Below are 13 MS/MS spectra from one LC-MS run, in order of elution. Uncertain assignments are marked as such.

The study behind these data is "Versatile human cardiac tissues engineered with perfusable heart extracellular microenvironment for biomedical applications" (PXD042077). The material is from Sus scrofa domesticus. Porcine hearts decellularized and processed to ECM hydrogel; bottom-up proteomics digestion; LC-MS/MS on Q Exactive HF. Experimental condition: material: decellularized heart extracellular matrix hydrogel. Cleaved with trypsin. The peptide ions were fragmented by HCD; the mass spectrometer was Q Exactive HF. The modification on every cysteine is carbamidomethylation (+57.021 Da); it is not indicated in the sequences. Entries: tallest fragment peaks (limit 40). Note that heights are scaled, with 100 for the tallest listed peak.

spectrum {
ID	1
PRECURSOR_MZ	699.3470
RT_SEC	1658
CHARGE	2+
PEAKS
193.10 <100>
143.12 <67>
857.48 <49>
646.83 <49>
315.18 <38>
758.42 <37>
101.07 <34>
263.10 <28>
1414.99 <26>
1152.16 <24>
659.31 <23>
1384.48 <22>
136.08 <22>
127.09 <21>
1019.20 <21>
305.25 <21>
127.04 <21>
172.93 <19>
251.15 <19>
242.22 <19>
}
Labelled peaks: no assignments
Best hit: no peptide assigned

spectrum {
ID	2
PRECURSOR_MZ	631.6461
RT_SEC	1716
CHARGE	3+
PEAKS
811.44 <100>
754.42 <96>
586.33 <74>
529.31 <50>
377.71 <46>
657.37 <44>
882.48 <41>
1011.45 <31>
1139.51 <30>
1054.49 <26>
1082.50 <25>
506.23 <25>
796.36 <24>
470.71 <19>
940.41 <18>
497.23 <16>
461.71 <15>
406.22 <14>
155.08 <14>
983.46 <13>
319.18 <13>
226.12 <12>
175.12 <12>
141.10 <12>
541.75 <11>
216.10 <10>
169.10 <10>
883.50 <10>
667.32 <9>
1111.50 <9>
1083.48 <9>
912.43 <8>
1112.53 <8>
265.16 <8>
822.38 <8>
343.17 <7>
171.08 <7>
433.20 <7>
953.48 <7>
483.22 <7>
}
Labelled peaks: no assignments
Best hit: unidentified

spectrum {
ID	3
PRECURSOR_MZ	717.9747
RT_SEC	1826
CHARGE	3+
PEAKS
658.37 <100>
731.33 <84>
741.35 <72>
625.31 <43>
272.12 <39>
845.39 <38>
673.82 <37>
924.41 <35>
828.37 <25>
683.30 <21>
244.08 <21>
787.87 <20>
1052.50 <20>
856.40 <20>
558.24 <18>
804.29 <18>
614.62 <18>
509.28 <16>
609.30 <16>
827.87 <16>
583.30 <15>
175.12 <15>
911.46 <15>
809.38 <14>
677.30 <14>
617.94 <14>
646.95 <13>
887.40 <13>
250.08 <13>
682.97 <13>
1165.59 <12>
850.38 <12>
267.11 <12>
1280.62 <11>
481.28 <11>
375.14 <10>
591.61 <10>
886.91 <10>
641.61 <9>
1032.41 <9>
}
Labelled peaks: no assignments
Best hit: no confident match

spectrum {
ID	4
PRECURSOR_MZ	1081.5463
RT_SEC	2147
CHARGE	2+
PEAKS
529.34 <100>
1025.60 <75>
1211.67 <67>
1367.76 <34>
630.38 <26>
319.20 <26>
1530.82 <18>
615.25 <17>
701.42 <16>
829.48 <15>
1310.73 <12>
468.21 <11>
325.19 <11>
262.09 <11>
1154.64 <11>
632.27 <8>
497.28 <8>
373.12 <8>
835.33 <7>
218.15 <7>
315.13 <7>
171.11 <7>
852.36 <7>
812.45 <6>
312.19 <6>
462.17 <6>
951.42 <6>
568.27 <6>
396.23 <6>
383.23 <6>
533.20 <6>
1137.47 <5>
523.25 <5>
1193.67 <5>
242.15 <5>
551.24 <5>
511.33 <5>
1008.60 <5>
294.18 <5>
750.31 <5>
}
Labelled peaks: y2 +AK (218.15) | y3 +T (319.20) | y5 +PI (529.34) | y6 +T (630.38) | y7 +A (701.42) | y8 +Q (829.48) | y10 +PV (1025.60) | y11 +E (1154.64) | y12 +G (1211.67) | y13 +V (1310.73) | y14 +G (1367.76) | y15 +Y (1530.82) | b2 +VA (171.11) | b3 +A (242.15) | b6 +ENM[Oxidation] (632.27) | b8 +YG (852.36) | b9 +V (951.42) | y5-H2O (511.33) | y8-NH3 (812.45) | y12-H2O (1193.67) | b5-NH3 (468.21) | b6-CH4SO (568.27) | b6-NH3 (615.25) | b8-NH3 (835.33) | int(NM[Oxidation]) (262.09) | int(TPI-H2O) (294.18) | int(TPI) (312.19) | int(AEN) (315.13) | int(PVQ) (325.19) | int(ATPI) (383.23) | int(PVQA) (396.23) | int(AENM[Oxidation]) (462.17) | int(PVQAT) (497.28)
Best hit: VAAENM[Oxidation]YGVGEPVQATPITAK
Estimated confidence: high, 99%

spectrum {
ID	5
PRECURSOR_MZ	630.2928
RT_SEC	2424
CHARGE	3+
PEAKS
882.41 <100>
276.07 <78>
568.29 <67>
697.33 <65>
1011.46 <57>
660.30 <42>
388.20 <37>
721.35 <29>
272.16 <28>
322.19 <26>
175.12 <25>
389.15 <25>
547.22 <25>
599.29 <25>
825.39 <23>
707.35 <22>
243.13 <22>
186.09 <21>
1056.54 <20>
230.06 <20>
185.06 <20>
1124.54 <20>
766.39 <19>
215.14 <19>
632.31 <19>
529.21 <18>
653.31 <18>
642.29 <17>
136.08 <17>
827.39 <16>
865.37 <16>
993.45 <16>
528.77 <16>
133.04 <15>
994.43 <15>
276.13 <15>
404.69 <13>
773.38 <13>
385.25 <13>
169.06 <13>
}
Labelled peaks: no assignments
Best hit: unassigned

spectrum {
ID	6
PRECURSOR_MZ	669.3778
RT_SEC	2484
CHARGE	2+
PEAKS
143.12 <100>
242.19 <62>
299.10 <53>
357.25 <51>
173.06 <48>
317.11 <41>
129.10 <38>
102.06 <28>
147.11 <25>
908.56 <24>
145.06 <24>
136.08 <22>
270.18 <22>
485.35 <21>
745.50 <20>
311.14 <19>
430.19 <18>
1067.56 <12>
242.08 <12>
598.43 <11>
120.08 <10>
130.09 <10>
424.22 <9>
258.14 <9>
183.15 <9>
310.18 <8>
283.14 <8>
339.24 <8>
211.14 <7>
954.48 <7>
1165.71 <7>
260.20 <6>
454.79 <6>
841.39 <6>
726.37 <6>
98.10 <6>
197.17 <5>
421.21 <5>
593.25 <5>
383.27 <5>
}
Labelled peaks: no assignments
Best hit: no reliable match

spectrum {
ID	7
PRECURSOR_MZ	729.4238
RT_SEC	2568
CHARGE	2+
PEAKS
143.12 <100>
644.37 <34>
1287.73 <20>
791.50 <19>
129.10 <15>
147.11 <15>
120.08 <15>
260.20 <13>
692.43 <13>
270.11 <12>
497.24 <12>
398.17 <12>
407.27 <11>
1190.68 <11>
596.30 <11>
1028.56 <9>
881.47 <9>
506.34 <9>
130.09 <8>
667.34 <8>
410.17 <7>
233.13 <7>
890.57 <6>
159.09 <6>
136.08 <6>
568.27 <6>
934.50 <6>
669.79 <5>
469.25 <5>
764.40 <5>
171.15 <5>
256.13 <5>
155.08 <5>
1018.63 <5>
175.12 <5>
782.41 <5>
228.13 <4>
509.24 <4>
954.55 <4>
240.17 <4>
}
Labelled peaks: no assignments
Best hit: unassigned

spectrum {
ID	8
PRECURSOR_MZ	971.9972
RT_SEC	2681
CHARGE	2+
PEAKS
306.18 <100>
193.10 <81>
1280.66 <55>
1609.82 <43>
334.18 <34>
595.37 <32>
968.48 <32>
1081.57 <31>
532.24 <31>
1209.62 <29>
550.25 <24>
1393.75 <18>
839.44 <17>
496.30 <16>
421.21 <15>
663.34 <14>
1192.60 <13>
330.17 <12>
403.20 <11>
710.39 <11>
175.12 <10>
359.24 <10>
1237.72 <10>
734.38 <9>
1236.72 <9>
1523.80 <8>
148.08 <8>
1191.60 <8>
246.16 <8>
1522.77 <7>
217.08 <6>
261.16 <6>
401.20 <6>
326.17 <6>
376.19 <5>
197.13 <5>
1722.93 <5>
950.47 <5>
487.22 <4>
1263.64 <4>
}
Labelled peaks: no assignments
Best hit: unidentified

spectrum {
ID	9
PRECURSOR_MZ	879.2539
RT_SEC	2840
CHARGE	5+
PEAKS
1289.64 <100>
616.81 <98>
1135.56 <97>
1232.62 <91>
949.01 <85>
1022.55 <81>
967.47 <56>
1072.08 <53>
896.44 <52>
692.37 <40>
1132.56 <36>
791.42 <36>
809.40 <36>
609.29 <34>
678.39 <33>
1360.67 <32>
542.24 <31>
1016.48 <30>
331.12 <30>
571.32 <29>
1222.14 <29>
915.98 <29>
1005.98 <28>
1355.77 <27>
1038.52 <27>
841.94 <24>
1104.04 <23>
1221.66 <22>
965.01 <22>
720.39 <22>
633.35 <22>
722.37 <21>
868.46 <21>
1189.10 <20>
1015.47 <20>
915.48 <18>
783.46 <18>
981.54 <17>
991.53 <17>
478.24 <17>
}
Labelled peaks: no assignments
Best hit: unidentified

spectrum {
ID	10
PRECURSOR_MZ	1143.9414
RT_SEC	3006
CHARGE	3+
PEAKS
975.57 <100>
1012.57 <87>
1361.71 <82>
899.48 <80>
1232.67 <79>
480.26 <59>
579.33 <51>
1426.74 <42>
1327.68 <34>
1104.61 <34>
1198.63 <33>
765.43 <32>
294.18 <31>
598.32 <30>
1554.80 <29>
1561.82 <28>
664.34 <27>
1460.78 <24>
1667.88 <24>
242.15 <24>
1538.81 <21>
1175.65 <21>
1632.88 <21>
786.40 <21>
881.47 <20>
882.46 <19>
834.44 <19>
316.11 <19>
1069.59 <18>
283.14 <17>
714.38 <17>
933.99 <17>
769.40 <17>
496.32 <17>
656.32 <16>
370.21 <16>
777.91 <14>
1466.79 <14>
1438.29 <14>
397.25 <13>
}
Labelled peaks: no assignments
Best hit: unidentified

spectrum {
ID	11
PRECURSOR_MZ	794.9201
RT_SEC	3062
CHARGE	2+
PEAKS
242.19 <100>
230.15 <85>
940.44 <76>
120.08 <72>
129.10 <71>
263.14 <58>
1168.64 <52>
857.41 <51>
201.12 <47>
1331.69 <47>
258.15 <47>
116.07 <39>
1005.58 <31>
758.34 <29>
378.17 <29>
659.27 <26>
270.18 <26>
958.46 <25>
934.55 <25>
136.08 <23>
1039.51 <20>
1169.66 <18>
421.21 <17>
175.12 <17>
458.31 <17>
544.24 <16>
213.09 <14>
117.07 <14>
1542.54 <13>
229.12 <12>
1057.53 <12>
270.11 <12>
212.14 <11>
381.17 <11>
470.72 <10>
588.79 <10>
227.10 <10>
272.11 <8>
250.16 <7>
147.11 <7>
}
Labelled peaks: no assignments
Best hit: no peptide assigned

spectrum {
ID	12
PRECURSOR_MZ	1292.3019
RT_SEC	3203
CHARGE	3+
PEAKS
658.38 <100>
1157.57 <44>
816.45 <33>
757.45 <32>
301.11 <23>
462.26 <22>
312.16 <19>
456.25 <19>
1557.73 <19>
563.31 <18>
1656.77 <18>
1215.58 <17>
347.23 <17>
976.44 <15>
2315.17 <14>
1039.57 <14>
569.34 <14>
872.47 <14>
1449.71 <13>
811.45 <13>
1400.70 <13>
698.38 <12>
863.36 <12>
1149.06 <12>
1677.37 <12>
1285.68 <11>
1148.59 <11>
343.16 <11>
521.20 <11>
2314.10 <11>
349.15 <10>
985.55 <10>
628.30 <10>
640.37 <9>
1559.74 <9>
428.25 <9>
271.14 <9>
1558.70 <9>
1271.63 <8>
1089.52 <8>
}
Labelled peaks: no assignments
Best hit: no confident match

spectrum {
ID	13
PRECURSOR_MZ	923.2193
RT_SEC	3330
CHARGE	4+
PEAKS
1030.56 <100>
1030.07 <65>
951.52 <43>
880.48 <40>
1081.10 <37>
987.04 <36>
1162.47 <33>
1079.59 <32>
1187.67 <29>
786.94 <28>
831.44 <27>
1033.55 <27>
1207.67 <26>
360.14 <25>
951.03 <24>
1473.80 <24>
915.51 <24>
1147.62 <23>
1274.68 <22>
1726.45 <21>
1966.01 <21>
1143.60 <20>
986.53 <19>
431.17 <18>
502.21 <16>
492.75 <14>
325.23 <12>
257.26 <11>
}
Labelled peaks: no assignments
Best hit: unidentified